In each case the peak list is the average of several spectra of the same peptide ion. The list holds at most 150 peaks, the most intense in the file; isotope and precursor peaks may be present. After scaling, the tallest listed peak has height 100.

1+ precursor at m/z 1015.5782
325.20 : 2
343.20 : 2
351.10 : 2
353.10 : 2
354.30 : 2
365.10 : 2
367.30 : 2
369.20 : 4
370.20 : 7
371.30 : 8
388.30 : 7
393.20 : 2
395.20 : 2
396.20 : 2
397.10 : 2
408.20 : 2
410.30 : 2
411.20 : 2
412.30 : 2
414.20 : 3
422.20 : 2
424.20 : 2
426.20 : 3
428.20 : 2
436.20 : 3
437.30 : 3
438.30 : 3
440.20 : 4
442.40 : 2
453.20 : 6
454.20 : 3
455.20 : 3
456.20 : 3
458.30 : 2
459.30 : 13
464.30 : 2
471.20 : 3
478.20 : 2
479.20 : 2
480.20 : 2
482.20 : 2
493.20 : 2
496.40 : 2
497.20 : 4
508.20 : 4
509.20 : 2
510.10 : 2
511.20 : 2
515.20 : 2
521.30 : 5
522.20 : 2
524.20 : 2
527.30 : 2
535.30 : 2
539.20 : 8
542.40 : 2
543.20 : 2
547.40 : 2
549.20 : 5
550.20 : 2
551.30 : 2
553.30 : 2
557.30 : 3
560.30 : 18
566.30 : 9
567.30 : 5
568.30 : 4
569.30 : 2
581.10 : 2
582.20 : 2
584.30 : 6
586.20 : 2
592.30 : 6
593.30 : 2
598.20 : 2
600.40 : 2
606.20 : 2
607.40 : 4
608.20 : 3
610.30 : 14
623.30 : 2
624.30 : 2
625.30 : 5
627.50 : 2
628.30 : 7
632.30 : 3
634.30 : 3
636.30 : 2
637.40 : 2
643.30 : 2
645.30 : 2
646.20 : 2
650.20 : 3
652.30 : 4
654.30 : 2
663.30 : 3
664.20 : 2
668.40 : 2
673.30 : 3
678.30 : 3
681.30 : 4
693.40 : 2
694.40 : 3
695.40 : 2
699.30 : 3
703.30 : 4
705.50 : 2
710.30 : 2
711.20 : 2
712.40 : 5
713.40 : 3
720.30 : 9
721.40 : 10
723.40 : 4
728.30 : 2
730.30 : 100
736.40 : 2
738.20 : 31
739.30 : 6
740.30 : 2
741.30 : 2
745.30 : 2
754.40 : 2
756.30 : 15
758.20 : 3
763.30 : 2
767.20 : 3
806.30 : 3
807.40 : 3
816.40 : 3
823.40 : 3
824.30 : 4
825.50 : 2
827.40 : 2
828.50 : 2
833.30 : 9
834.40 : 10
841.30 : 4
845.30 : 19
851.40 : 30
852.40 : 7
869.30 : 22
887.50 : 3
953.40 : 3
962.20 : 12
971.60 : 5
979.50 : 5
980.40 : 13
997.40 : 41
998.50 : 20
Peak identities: 459.30 (y4); 560.30 (y5 +T); 730.30 (y7 +GL); 845.30 (y8 +D); 756.30 (b8); 869.30 (b9 +L); 610.30 (b7-H2O); 738.20 (b8-H2O); 851.40 (b9-H2O); 997.40 (parent-H2O); 739.30 (b8-H2O isotope); 852.40 (b9-H2O isotope)
Best hit: GIDGLTAQLK, probability 99%
Intensity explained: 41%
Bond coverage: 6 of 9
Source protein: Intermembrane phospholipid transport system binding protein MlaC (mlaC, P0ADV7)
Location: 189-198

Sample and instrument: Sample source (organism): Escherichia coli. Precursor fragmentation: CID. Fragment masses are of low resolution, good to about 0.5 m/z.